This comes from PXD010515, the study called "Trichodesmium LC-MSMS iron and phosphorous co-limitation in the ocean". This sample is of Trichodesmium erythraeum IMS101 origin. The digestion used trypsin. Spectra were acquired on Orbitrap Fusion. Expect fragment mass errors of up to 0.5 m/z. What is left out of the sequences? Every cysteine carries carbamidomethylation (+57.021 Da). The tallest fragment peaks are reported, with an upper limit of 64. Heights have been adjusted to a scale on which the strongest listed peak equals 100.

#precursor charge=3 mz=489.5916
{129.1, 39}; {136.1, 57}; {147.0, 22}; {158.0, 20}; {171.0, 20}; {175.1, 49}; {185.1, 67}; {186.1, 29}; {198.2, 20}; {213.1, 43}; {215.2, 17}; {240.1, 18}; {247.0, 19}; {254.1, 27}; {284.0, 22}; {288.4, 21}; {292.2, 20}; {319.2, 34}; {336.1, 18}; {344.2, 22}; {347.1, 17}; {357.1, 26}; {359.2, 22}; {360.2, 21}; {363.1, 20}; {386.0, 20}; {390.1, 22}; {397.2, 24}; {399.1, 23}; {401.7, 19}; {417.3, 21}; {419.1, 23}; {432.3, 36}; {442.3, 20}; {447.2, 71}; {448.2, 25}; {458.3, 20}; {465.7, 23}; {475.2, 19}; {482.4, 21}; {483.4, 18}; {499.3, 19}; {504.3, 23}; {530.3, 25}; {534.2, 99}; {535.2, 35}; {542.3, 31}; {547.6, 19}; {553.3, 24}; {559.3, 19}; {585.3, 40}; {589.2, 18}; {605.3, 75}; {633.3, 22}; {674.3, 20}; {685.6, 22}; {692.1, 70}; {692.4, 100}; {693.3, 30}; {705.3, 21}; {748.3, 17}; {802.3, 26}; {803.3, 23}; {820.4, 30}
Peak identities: y1 +R 175.1, y3 +GS 319.2, y4 +A 390.1, y5 +G 447.2, y6 +S 534.2, y7 +A 605.3, y8 +S 692.4, y8++ 347.1, y9 +Q 820.4, b2 +LV 213.1, y1-NH3 158.0, a2 185.1, imm(Y) 136.1, y5 M+1 448.2, y6 M+1 535.2, y8 M+1 693.3
Suggested sequence: LVVATYQSASGAGSR
Confidence: 0.99
Close rivals: none
Modified residues: none
Precursor mass error: +0.3 ppm
Intensity explained: 41%
Cleavages seen: 9 of 14
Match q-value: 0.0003
Order taken from the database: L1-V2, V3-Y6, G13-S14